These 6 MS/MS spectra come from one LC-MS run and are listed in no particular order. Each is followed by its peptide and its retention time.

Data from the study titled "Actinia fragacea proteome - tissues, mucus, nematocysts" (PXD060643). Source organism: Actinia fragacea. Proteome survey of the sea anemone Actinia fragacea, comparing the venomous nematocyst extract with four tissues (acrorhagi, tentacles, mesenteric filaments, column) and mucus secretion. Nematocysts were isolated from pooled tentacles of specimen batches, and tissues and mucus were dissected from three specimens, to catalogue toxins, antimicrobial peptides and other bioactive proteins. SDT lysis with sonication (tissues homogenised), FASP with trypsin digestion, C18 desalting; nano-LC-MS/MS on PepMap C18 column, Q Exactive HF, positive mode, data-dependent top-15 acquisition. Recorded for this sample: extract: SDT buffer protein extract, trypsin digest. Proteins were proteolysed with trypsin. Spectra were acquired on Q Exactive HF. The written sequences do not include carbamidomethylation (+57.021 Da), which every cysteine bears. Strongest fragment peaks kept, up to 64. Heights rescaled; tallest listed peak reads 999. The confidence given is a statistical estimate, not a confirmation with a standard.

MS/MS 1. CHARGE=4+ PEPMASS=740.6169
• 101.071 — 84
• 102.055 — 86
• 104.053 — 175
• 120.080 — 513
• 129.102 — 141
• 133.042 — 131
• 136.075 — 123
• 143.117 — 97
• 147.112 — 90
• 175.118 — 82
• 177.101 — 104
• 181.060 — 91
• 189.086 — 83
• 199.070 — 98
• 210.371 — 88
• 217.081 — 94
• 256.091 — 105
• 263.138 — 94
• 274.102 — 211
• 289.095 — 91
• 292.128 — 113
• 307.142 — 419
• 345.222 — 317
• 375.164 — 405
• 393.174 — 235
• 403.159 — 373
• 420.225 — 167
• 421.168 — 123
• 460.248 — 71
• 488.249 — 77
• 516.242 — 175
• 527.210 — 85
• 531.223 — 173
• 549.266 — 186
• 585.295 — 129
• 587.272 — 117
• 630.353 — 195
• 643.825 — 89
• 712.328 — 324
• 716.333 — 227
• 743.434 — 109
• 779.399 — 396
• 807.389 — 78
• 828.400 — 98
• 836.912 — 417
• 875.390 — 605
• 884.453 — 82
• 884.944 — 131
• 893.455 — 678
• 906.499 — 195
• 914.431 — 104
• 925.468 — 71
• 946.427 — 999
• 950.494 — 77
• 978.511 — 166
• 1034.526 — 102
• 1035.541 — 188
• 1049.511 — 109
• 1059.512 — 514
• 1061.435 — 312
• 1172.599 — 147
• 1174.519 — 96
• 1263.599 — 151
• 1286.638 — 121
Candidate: KAEQQMCQGILDGTLNHEYLGIDGLR
Confidence: 99%
Annotation:
• 101.071 — 84 <Q immonium>
• 102.055 — 86 <E immonium>
• 104.053 — 175 <M immonium>
• 120.080 — 513 <?>
• 129.102 — 141 <?>
• 133.042 — 131 <C(cam) immonium>
• 136.075 — 123 <Y immonium>
• 143.117 — 97 <?>
• 147.112 — 90 <?>
• 175.118 — 82 <y1>
• 177.101 — 104 <?>
• 181.060 — 91 <?>
• 189.086 — 83 <?>
• 199.070 — 98 <?>
• 210.371 — 88 <?>
• 217.081 — 94 <?>
• 256.091 — 105 <?>
• 263.138 — 94 <?>
• 274.102 — 211 <?>
• 289.095 — 91 <?>
• 292.128 — 113 <?>
• 307.142 — 419 <?>
• 345.222 — 317 <y3>
• 375.164 — 405 <?>
• 393.174 — 235 <?>
• 403.159 — 373 <?>
• 420.225 — 167 <?>
• 421.168 — 123 <?>
• 460.248 — 71 <y4>
• 488.249 — 77 <?>
• 516.242 — 175 <?>
• 527.210 — 85 <?>
• 531.223 — 173 <b9++>
• 549.266 — 186 <?>
• 585.295 — 129 <b5>
• 587.272 — 117 <?>
• 630.353 — 195 <y6>
• 643.825 — 89 <y11++>
• 712.328 — 324 <?>
• 716.333 — 227 <b6>
• 743.434 — 109 <y7>
• 779.399 — 396 <y14++>
• 807.389 — 78 <?>
• 828.400 — 98 <b15-H2O++>
• 836.912 — 417 <y15++>
• 875.390 — 605 <?>
• 884.453 — 82 <y16-H2O++>
• 884.944 — 131 <y16-NH3++>
• 893.455 — 678 <y16++>
• 906.499 — 195 <y8>
• 914.431 — 104 <?>
• 925.468 — 71 <?>
• 946.427 — 999 <?>
• 950.494 — 77 <?>
• 978.511 — 166 <y18++>
• 1034.526 — 102 <?>
• 1035.541 — 188 <y9>
• 1049.511 — 109 <?>
• 1059.512 — 514 <?>
• 1061.435 — 312 <b9>
• 1172.599 — 147 <y10>
• 1174.519 — 96 <b10>
• 1263.599 — 151 <?>
• 1286.638 — 121 <y11>
Another precursor seems to contribute: ESGFLAYYEICK/2 at m/z 740.34, with 147.112 [y1] | 217.081 [b2] | 274.102 [b3] | 307.142 [y2] | 420.225 [y3] | 421.168 [b4] | 549.266 [y4] | 712.328 [y5] | 875.390 [y6] | 946.427 [y7] | 1059.512 [y8] | 1263.599 [y10]
RT (min): 58.5

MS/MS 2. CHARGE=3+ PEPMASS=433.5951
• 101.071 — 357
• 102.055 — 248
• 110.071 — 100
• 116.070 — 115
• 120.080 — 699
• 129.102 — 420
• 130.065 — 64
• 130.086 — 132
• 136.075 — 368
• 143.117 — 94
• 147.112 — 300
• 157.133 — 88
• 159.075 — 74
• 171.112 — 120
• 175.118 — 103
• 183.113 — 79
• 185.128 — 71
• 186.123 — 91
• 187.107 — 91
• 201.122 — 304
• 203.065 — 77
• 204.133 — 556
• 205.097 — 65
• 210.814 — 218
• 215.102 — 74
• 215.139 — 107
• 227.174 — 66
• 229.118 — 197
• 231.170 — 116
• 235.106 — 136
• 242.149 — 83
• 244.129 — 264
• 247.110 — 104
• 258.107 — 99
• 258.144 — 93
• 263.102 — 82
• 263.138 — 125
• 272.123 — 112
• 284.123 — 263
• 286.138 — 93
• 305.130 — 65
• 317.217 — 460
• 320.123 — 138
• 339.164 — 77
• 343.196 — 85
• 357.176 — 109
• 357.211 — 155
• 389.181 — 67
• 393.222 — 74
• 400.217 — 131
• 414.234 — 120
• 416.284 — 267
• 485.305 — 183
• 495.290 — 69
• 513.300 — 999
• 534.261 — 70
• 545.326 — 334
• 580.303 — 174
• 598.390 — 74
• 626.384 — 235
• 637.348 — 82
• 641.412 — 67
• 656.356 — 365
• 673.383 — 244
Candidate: KDVGLLQEVLGK
Confidence: 99%
Annotation:
• 101.071 — 357 <Q immonium>
• 102.055 — 248 <E immonium>
• 110.071 — 100 <?>
• 116.070 — 115 <?>
• 120.080 — 699 <?>
• 129.102 — 420 <y1-H2O>
• 130.065 — 64 <?>
• 130.086 — 132 <y1-NH3>
• 136.075 — 368 <?>
• 143.117 — 94 <?>
• 147.112 — 300 <y1>
• 157.133 — 88 <?>
• 159.075 — 74 <?>
• 171.112 — 120 <?>
• 175.118 — 103 <?>
• 183.113 — 79 <?>
• 185.128 — 71 <?>
• 186.123 — 91 <y2-H2O>
• 187.107 — 91 <y2-NH3>
• 201.122 — 304 <?>
• 203.065 — 77 <?>
• 204.133 — 556 <y2>
• 205.097 — 65 <?>
• 210.814 — 218 <?>
• 215.102 — 74 <?>
• 215.139 — 107 <?>
• 227.174 — 66 <?>
• 229.118 — 197 <?>
• 231.170 — 116 <?>
• 235.106 — 136 <?>
• 242.149 — 83 <?>
• 244.129 — 264 <b2>
• 247.110 — 104 <?>
• 258.107 — 99 <?>
• 258.144 — 93 <?>
• 263.102 — 82 <?>
• 263.138 — 125 <?>
• 272.123 — 112 <internal-DVG>
• 284.123 — 263 <?>
• 286.138 — 93 <?>
• 305.130 — 65 <?>
• 317.217 — 460 <y3>
• 320.123 — 138 <?>
• 339.164 — 77 <internal-QEV-H2O>
• 343.196 — 85 <b3>
• 357.176 — 109 <internal-QEV>
• 357.211 — 155 <?>
• 389.181 — 67 <?>
• 393.222 — 74 <?>
• 400.217 — 131 <b4>
• 414.234 — 120 <?>
• 416.284 — 267 <y4>
• 485.305 — 183 <a5>
• 495.290 — 69 <b5-H2O>
• 513.300 — 999 <b5>
• 534.261 — 70 <?>
• 545.326 — 334 <y5>
• 580.303 — 174 <?>
• 598.390 — 74 <a6>
• 626.384 — 235 <b6>
• 637.348 — 82 <?>
• 641.412 — 67 <?>
• 656.356 — 365 <y6-NH3>
• 673.383 — 244 <y6>
RT (min): 51.5

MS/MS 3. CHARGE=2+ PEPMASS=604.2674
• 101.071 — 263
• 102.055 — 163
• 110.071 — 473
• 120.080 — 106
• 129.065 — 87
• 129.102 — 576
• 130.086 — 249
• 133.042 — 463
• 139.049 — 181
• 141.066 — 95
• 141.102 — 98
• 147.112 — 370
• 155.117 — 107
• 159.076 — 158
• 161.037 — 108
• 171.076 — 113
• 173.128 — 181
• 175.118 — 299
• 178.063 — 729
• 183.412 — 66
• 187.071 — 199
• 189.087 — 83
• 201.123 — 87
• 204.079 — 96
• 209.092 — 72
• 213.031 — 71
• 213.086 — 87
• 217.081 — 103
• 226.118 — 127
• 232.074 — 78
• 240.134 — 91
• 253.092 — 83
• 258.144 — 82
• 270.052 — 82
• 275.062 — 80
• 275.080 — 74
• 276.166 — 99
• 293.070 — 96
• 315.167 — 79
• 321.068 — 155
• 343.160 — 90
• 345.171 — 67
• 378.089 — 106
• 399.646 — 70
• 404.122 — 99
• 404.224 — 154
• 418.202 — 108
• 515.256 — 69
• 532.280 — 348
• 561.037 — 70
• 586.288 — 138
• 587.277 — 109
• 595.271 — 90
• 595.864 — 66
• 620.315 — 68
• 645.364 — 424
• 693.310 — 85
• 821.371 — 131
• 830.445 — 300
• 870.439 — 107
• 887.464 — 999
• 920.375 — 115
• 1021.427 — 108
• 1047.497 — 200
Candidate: CCGGQLQQTR
Confidence: 99%
Annotation:
• 101.071 — 263 <Q immonium>
• 102.055 — 163 <?>
• 110.071 — 473 <?>
• 120.080 — 106 <?>
• 129.065 — 87 <?>
• 129.102 — 576 <?>
• 130.086 — 249 <?>
• 133.042 — 463 <a1>
• 139.049 — 181 <?>
• 141.066 — 95 <?>
• 141.102 — 98 <?>
• 147.112 — 370 <?>
• 155.117 — 107 <?>
• 159.076 — 158 <?>
• 161.037 — 108 <?>
• 171.076 — 113 <?>
• 173.128 — 181 <?>
• 175.118 — 299 <y1>
• 178.063 — 729 <?>
• 183.412 — 66 <?>
• 187.071 — 199 <?>
• 189.087 — 83 <?>
• 201.123 — 87 <?>
• 204.079 — 96 <?>
• 209.092 — 72 <?>
• 213.031 — 71 <?>
• 213.086 — 87 <?>
• 217.081 — 103 <?>
• 226.118 — 127 <?>
• 232.074 — 78 <?>
• 240.134 — 91 <?>
• 253.092 — 83 <?>
• 258.144 — 82 <?>
• 270.052 — 82 <?>
• 275.062 — 80 <?>
• 275.080 — 74 <internal-CGG>
• 276.166 — 99 <y2>
• 293.070 — 96 <a2>
• 315.167 — 79 <?>
• 321.068 — 155 <b2>
• 343.160 — 90 <?>
• 345.171 — 67 <?>
• 378.089 — 106 <b3>
• 399.646 — 70 <?>
• 404.122 — 99 <?>
• 404.224 — 154 <y3>
• 418.202 — 108 <?>
• 515.256 — 69 <y4-NH3>
• 532.280 — 348 <y4>
• 561.037 — 70 <?>
• 586.288 — 138 <?>
• 587.277 — 109 <?>
• 595.271 — 90 <?>
• 595.864 — 66 <?>
• 620.315 — 68 <?>
• 645.364 — 424 <y5>
• 693.310 — 85 <?>
• 821.371 — 131 <?>
• 830.445 — 300 <y7>
• 870.439 — 107 <y8-NH3>
• 887.464 — 999 <y8>
• 920.375 — 115 <?>
• 1021.427 — 108 <?>
• 1047.497 — 200 <y9>
RT (min): 9.6

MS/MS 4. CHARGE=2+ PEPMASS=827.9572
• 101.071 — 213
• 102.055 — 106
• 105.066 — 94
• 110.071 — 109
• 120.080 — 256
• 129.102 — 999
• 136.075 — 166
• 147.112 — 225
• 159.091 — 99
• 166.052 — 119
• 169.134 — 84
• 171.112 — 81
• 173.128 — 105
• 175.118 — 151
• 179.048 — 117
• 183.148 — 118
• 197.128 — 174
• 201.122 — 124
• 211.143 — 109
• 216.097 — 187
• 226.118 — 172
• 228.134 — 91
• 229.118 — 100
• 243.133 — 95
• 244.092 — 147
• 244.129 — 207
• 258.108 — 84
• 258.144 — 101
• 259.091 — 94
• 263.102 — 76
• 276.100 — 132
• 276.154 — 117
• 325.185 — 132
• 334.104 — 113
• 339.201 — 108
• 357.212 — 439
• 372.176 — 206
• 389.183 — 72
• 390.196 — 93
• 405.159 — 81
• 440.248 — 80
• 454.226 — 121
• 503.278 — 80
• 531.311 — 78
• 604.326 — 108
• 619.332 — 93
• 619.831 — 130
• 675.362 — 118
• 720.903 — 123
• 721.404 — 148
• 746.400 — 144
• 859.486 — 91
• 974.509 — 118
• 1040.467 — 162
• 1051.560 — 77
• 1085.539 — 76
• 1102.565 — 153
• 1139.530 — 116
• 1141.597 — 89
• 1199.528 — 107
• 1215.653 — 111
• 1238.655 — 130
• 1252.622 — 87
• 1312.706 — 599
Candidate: VDKPIQDIAATLNEK
Confidence: 99%
Annotation:
• 101.071 — 213 <Q immonium>
• 102.055 — 106 <E immonium>
• 105.066 — 94 <?>
• 110.071 — 109 <?>
• 120.080 — 256 <?>
• 129.102 — 999 <y1-H2O>
• 136.075 — 166 <?>
• 147.112 — 225 <y1>
• 159.091 — 99 <?>
• 166.052 — 119 <?>
• 169.134 — 84 <?>
• 171.112 — 81 <?>
• 173.128 — 105 <?>
• 175.118 — 151 <?>
• 179.048 — 117 <?>
• 183.148 — 118 <?>
• 197.128 — 174 <?>
• 201.122 — 124 <?>
• 211.143 — 109 <?>
• 216.097 — 187 <?>
• 226.118 — 172 <internal-AAT-H2O>
• 228.134 — 91 <?>
• 229.118 — 100 <?>
• 243.133 — 95 <?>
• 244.092 — 147 <?>
• 244.129 — 207 <internal-AAT>
• 258.108 — 84 <?>
• 258.144 — 101 <y2-H2O>
• 259.091 — 94 <?>
• 263.102 — 76 <?>
• 276.100 — 132 <?>
• 276.154 — 117 <y2>
• 325.185 — 132 <b3-H2O>
• 334.104 — 113 <?>
• 339.201 — 108 <internal-PIQ>
• 357.212 — 439 <internal-IAAT>
• 372.176 — 206 <?>
• 389.183 — 72 <?>
• 390.196 — 93 <y3>
• 405.159 — 81 <?>
• 440.248 — 80 <b4>
• 454.226 — 121 <internal-PIQD>
• 503.278 — 80 <y4>
• 531.311 — 78 <?>
• 604.326 — 108 <y5>
• 619.332 — 93 <?>
• 619.831 — 130 <?>
• 675.362 — 118 <y6>
• 720.903 — 123 <y13++>
• 721.404 — 148 <y13++ 13C>
• 746.400 — 144 <y7>
• 859.486 — 91 <y8>
• 974.509 — 118 <y9>
• 1040.467 — 162 <?>
• 1051.560 — 77 <b10>
• 1085.539 — 76 <y10-NH3>
• 1102.565 — 153 <y10>
• 1139.530 — 116 <?>
• 1141.597 — 89 <?>
• 1199.528 — 107 <?>
• 1215.653 — 111 <y11>
• 1238.655 — 130 <?>
• 1252.622 — 87 <?>
• 1312.706 — 599 <y12>
RT (min): 44.7

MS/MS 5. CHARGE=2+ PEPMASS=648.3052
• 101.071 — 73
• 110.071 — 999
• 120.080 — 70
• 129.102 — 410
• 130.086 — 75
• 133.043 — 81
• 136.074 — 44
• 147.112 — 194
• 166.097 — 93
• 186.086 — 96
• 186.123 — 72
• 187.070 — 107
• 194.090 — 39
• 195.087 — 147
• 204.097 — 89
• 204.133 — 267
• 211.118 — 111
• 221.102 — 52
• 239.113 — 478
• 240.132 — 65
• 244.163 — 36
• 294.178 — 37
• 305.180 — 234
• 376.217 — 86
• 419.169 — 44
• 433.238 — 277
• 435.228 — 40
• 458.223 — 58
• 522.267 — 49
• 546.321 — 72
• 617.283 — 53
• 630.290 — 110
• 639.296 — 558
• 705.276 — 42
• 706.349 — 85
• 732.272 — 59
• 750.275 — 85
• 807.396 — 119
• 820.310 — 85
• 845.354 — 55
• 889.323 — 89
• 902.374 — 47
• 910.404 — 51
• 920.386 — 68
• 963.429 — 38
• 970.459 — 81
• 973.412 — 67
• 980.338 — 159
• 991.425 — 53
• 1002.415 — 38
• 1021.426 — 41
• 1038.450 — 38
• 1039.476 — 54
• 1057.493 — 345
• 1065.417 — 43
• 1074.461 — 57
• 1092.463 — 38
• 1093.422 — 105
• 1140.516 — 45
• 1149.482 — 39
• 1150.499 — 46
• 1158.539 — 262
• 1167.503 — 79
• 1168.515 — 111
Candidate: HTSYTCIGATGK
Confidence: 99%
Annotation:
• 101.071 — 73 <?>
• 110.071 — 999 <H immonium>
• 120.080 — 70 <?>
• 129.102 — 410 <y1-H2O>
• 130.086 — 75 <y1-NH3>
• 133.043 — 81 <C(cam) immonium>
• 136.074 — 44 <Y immonium>
• 147.112 — 194 <y1>
• 166.097 — 93 <?>
• 186.086 — 96 <?>
• 186.123 — 72 <y2-H2O>
• 187.070 — 107 <?>
• 194.090 — 39 <?>
• 195.087 — 147 <?>
• 204.097 — 89 <?>
• 204.133 — 267 <y2>
• 211.118 — 111 <a2>
• 221.102 — 52 <b2-H2O>
• 239.113 — 478 <b2>
• 240.132 — 65 <?>
• 244.163 — 36 <?>
• 294.178 — 37 <?>
• 305.180 — 234 <y3>
• 376.217 — 86 <y4>
• 419.169 — 44 <?>
• 433.238 — 277 <y5>
• 435.228 — 40 <?>
• 458.223 — 58 <?>
• 522.267 — 49 <?>
• 546.321 — 72 <y6>
• 617.283 — 53 <?>
• 630.290 — 110 <?>
• 639.296 — 558 <precursor-H2O++>
• 705.276 — 42 <?>
• 706.349 — 85 <y7>
• 732.272 — 59 <b6-H2O>
• 750.275 — 85 <b6>
• 807.396 — 119 <y8>
• 820.310 — 85 <?>
• 845.354 — 55 <b7-H2O>
• 889.323 — 89 <?>
• 902.374 — 47 <b8-H2O>
• 910.404 — 51 <?>
• 920.386 — 68 <b8>
• 963.429 — 38 <a9>
• 970.459 — 81 <y9>
• 973.412 — 67 <b9-H2O>
• 980.338 — 159 <?>
• 991.425 — 53 <b9>
• 1002.415 — 38 <?>
• 1021.426 — 41 <?>
• 1038.450 — 38 <?>
• 1039.476 — 54 <y10-H2O>
• 1057.493 — 345 <y10>
• 1065.417 — 43 <?>
• 1074.461 — 57 <b10-H2O>
• 1092.463 — 38 <b10>
• 1093.422 — 105 <?>
• 1140.516 — 45 <?>
• 1149.482 — 39 <b11>
• 1150.499 — 46 <?>
• 1158.539 — 262 <y11>
• 1167.503 — 79 <?>
• 1168.515 — 111 <?>
RT (min): 13.5

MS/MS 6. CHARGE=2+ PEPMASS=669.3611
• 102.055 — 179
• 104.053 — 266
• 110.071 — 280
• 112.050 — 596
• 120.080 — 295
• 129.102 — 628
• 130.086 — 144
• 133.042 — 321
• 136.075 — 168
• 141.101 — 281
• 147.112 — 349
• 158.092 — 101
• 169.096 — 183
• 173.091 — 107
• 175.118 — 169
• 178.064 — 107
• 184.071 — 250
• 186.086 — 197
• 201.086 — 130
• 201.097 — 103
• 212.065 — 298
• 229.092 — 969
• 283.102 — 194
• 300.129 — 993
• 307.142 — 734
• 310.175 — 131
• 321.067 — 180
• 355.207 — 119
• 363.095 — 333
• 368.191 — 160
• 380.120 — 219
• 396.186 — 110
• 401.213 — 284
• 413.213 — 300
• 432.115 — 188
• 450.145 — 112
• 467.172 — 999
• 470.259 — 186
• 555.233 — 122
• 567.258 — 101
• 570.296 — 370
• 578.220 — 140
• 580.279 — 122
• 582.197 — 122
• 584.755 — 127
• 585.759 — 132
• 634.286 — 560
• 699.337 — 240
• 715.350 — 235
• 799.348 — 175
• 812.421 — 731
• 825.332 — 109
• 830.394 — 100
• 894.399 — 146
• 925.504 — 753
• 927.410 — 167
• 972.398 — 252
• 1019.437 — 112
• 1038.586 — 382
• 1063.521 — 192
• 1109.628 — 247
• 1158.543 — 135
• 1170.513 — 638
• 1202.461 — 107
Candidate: NNALILENTHAK
Confidence: 99%
Annotation:
• 102.055 — 179 <E immonium>
• 104.053 — 266 <?>
• 110.071 — 280 <H immonium>
• 112.050 — 596 <?>
• 120.080 — 295 <?>
• 129.102 — 628 <y1-H2O>
• 130.086 — 144 <y1-NH3>
• 133.042 — 321 <?>
• 136.075 — 168 <?>
• 141.101 — 281 <?>
• 147.112 — 349 <y1>
• 158.092 — 101 <?>
• 169.096 — 183 <?>
• 173.091 — 107 <?>
• 175.118 — 169 <?>
• 178.064 — 107 <?>
• 184.071 — 250 <?>
• 186.086 — 197 <?>
• 201.086 — 130 <?>
• 201.097 — 103 <a2>
• 212.065 — 298 <b2-NH3>
• 229.092 — 969 <b2>
• 283.102 — 194 <b3-NH3>
• 300.129 — 993 <b3>
• 307.142 — 734 <?>
• 310.175 — 131 <?>
• 321.067 — 180 <?>
• 355.207 — 119 <y3>
• 363.095 — 333 <?>
• 368.191 — 160 <?>
• 380.120 — 219 <?>
• 396.186 — 110 <b4-NH3>
• 401.213 — 284 <?>
• 413.213 — 300 <b4>
• 432.115 — 188 <?>
• 450.145 — 112 <?>
• 467.172 — 999 <?>
• 470.259 — 186 <internal-ILEN>
• 555.233 — 122 <?>
• 567.258 — 101 <?>
• 570.296 — 370 <y5>
• 578.220 — 140 <?>
• 580.279 — 122 <?>
• 582.197 — 122 <?>
• 584.755 — 127 <?>
• 585.759 — 132 <?>
• 634.286 — 560 <?>
• 699.337 — 240 <y6>
• 715.350 — 235 <?>
• 799.348 — 175 <?>
• 812.421 — 731 <y7>
• 825.332 — 109 <?>
• 830.394 — 100 <?>
• 894.399 — 146 <?>
• 925.504 — 753 <y8>
• 927.410 — 167 <?>
• 972.398 — 252 <?>
• 1019.437 — 112 <?>
• 1038.586 — 382 <y9>
• 1063.521 — 192 <?>
• 1109.628 — 247 <y10>
• 1158.543 — 135 <?>
• 1170.513 — 638 <?>
• 1202.461 — 107 <?>
RT (min): 20.1